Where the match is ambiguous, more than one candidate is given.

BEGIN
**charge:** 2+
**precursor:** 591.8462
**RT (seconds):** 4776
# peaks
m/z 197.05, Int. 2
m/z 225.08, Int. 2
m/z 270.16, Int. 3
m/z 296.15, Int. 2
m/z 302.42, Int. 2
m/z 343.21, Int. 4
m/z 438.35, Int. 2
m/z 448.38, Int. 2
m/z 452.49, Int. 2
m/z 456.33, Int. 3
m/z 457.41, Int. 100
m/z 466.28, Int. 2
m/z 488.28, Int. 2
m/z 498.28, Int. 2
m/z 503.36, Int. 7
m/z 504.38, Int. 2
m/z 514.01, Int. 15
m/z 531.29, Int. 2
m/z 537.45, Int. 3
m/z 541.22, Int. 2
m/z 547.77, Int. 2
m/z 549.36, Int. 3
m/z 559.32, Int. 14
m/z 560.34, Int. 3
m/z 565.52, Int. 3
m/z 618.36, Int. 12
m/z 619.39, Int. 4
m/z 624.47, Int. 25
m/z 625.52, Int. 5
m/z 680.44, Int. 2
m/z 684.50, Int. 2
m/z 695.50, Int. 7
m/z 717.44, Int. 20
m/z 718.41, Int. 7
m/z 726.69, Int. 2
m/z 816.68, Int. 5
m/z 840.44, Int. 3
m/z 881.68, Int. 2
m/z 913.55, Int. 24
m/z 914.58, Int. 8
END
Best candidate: VGLPVVDGSALR
Confidence: confident, 99%
Next best: -
Mods: none | Chemical formula: C52H91N15O16 | Calculated monoisotopic mass: 1181.6768 Da | Mass error: +0.9 ppm | Intensity explained: 68% | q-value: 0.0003 | Observed mass: 1181.678 Da | Order not shown by the fragments: V1-G2, P4-V5, G8-R12
Assigned peaks: 448.38 [b(5)-H2O], 457.41 [y(9)²⁺], 466.28 [b(5)], 503.36 [y(5)], 504.38 [y(5)+i], 514.01 [y(10)²⁺], 537.45 [a(6)], 565.52 [b(6)], 618.36 [y(6)], 619.39 [y(6)+i], 680.44 [b(7)], 717.44 [y(7)], 718.41 [y(7)+i], 913.55 [y(9)], 914.58 [y(9)+i]

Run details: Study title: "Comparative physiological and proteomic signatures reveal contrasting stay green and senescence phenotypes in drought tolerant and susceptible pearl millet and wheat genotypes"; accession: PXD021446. Organisms in this study: Triticum aestivum and [Pennisetum] glaucum subsp. monodii. Experimental condition: extract: total protein, SDS-PAGE pre-fractionated, in-gel tryptic digest. Cleaved with trypsin. Peptides were fragmented with CID and the spectra were recorded on LTQ Orbitrap Elite. Expect fragment mass errors of up to 0.5 m/z.